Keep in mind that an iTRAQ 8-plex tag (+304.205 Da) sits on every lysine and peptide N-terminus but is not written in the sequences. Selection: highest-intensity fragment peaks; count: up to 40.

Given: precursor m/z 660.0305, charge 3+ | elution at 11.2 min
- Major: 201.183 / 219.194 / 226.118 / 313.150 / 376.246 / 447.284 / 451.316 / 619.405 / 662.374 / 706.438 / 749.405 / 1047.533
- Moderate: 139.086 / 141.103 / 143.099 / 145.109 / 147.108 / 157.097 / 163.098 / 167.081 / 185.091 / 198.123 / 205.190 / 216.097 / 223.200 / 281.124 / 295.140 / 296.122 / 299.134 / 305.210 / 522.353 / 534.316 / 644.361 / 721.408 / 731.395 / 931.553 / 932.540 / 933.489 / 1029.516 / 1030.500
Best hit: AASQSPSNPQSPAK
How sure: 99%
Molecular formula: C70[13C]14H140N24[15N]2O28
Calculated monoisotopic mass: 1977.0741 Da
Share of listed intensity explained: 81%
Bonds covered: 11 of 13
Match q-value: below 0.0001
Protein: Synapsin-1 (A0A3Q1EXW1)
Location: 706-719
Fragment assignments: 157.097 is int(SP-28) | 167.081 is int(SP-18) | 185.091 is int(SP) | 198.123 is int(PQ-28) | 216.097 is int(SQ) | 226.118 is int(PQ) | 281.124 is int(PSN-18) | 295.140 is int(QSP-18) | 299.134 is int(PSN) | 305.210 is intact tag | 313.150 is int(QSP) | 376.246 is b1 | 447.284 is b2 | 451.316 is y1 | 522.353 is y2 | 534.316 is b3 | 619.405 is y3 | 644.361 is b4-18 | 662.374 is b4 | 706.438 is y4 | 721.408 is a5 | 731.395 is b5-18 | 749.405 is b5 | 931.553 is y6 | 933.489 is b7 | 1029.516 is b8-18 | 1030.500 is b8-17 | 1047.533 is b8

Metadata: The sample under study is from Acanthochromis polyacanthus. Sample details: material: whole brain; time: juvenile, 5 weeks old; extract: protein, tryptic peptides, SCX fractionated; mixed channels: control and elevated CO2 (short-term, long-term, inter-generational) for sensitive and tolerant parental phenotypes. Digestion enzyme: trypsin. MS/MS acquired on Q Exactive HF.